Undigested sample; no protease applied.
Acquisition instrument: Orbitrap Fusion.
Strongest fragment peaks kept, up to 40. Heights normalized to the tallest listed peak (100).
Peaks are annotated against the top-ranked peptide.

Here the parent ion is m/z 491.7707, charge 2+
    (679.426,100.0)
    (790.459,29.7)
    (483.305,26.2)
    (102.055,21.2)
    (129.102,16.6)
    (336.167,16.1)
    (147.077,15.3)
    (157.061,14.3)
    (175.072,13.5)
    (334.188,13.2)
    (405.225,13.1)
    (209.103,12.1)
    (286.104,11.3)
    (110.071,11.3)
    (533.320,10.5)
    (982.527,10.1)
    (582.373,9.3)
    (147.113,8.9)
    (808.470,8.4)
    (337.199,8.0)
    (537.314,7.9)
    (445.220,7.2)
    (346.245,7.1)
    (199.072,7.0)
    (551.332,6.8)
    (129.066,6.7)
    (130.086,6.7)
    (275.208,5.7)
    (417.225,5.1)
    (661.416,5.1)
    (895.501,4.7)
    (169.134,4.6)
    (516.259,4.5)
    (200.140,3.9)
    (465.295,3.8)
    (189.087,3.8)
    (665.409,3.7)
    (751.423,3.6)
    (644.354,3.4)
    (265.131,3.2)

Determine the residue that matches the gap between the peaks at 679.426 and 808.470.
That is a gap of 129.044, so it matches glutamate (E) (residue mass 129.043).

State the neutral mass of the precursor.
981.527 Da, from (m/z − 1.00728) × 2.

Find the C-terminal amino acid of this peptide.
Lysine, written K.

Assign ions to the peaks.
102.055 imm(E); 110.071 imm(H); 129.102 y1-H2O+; 130.086 y1-NH3+; 147.077 a2+; 147.113 y1+; 157.061 b2-H2O+; 175.072 b2+; 200.140 internal AK; 209.103 internal HA; 275.208 y2+; 286.104 b3-H2O+; 334.188 internal PVH; 337.199 internal HAK; 346.245 y3+; 405.225 internal PVHA; 465.295 y4-H2O+; 483.305 y4+; 533.320 internal PVHAK; 582.373 y5+; 679.426 y6+; 790.459 y7-H2O+; 808.470 y7+; 895.501 y8+; 982.527 prec+

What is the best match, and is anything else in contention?
SSEPVHAKK
Conf.: 99%